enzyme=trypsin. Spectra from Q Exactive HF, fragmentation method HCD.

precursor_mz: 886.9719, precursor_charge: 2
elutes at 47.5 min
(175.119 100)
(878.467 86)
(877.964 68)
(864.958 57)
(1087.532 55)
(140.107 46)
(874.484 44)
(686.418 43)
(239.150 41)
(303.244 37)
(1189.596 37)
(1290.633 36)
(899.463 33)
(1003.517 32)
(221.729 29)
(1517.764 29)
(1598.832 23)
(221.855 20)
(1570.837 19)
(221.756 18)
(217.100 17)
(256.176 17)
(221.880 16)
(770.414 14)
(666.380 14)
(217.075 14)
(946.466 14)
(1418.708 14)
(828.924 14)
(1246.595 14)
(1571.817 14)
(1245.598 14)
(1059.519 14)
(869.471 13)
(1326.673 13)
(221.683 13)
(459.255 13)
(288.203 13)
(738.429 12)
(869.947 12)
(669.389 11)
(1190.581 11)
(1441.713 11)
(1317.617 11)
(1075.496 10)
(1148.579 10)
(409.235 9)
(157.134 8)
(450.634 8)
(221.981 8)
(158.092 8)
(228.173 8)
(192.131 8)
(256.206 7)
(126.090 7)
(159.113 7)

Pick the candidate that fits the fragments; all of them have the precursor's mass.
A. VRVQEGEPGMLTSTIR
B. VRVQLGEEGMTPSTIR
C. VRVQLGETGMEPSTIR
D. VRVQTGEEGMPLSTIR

Which one? D, VRVQTGEEGMPLSTIR.

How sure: 99%
Peaks accounted for:
m/z 158.09: y1-NH3
m/z 175.12: y1
m/z 239.15: b2-NH3
m/z 256.18: b2
m/z 288.20: y2
m/z 459.26: y4-NH3
m/z 669.39: y6-NH3
m/z 686.42: y6
m/z 770.41: b7
m/z 828.92: y15-NH3^2
m/z 874.48: y8
m/z 877.96: precursor-H2O^2
m/z 878.47: precursor-NH3^2
m/z 899.46: b8
m/z 1003.52: y9
m/z 1087.53: b10
m/z 1189.60: y11
m/z 1290.63: y12
m/z 1418.71: y13
m/z 1517.76: y14
m/z 1570.84: a15
m/z 1598.83: b15